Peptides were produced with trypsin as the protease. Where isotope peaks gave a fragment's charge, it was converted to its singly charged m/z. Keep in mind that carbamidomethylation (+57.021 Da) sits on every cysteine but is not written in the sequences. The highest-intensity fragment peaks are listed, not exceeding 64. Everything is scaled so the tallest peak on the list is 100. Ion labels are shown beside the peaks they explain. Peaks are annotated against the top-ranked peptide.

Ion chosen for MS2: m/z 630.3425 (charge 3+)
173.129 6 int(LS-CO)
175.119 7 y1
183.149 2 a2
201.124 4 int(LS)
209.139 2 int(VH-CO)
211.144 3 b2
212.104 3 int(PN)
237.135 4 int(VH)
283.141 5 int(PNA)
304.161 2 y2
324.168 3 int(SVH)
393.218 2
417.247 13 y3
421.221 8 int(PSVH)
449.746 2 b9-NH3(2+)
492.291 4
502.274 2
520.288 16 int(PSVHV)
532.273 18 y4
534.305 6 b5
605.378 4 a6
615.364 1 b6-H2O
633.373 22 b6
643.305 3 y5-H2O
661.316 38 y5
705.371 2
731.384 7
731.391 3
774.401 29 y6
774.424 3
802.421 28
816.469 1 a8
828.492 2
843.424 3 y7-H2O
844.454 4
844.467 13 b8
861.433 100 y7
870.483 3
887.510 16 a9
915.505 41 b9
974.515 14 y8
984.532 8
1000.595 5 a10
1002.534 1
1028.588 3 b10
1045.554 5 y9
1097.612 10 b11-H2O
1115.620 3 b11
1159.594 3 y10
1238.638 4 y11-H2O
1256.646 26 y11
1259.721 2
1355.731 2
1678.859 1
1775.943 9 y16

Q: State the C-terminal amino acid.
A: Arginine (R)

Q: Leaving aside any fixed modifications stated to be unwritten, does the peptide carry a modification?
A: Nope.

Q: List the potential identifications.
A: LPSVHVPNALSLEDLER
Conf.: 99%

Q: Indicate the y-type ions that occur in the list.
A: y1, y2, y3, y4, y5, y6, y7, y8, y9, y10, y11 and y16.

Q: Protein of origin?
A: Eukaryotic translation initiation factor 4E transporter-like isoform X1 (LOC113502900, A0A7E5WID0, Trichoplusia ni), residues 954 to 970.